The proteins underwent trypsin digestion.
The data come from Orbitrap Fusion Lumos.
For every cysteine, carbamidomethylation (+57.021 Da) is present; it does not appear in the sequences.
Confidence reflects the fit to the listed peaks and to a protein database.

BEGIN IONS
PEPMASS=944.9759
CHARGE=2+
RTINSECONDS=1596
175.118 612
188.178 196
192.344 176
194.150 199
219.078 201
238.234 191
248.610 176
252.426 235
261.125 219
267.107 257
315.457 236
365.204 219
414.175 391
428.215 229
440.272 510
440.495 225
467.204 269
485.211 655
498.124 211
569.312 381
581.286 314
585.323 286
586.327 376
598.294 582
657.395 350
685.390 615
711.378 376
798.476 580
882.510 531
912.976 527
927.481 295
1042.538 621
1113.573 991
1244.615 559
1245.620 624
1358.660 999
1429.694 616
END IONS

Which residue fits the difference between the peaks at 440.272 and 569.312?
Here the gap is 129.040, a match for glutamate (E) with its residue mass of 129.043.

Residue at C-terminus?
Residue: arginine (R).

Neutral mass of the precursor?
Computed: 1887.937 Da. Method: (m/z − 1.00728) × 2.

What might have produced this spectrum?
KAM[+15.9949]LANMACSLIEHKR, probability 99%

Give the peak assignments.
y1 (175.12), y3 (440.27), y4 (569.31), y7 (882.51), p-CH4SO^2 (912.98), y8 (1042.54), y9 (1113.57), y10 (1244.62), y10 isotope (1245.62), y11 (1358.66), y12 (1429.69)

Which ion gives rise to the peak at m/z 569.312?
The peak at m/z 569.312 belongs to y4, i.e. the last 4 residues (EHKR), charge 1+.